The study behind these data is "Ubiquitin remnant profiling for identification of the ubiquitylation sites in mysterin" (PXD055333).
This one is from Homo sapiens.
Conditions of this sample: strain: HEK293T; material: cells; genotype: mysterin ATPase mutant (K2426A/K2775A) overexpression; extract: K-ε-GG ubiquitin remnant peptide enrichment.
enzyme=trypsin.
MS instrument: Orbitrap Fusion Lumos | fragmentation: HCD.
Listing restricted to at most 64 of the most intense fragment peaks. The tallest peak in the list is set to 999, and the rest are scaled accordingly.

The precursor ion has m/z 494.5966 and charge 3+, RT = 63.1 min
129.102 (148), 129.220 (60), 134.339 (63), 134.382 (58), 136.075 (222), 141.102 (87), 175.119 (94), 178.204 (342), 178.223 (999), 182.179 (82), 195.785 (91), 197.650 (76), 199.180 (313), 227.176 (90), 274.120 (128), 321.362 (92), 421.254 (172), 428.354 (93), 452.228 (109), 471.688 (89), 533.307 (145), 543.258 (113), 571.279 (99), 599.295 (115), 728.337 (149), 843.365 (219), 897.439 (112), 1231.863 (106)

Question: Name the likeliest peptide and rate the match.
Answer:
  IIGLK(+114.04)DEFYNR: 0.99

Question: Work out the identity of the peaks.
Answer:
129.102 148 n/a
129.220 60 n/a
134.339 63 n/a
134.382 58 n/a
136.075 222 imm. Y
141.102 87 n/a
175.119 94 y1
178.204 342 n/a
178.223 999 n/a
182.179 82 n/a
195.785 91 n/a
197.650 76 n/a
199.180 313 a2
227.176 90 b2
274.120 128 n/a
321.362 92 n/a
421.254 172 n/a
428.354 93 n/a
452.228 109 y3
471.688 89 n/a
533.307 145 n/a
543.258 113 y7(2+)
571.279 99 n/a
599.295 115 y4
728.337 149 y5
843.365 219 y6
897.439 112 n/a
1231.863 106 n/a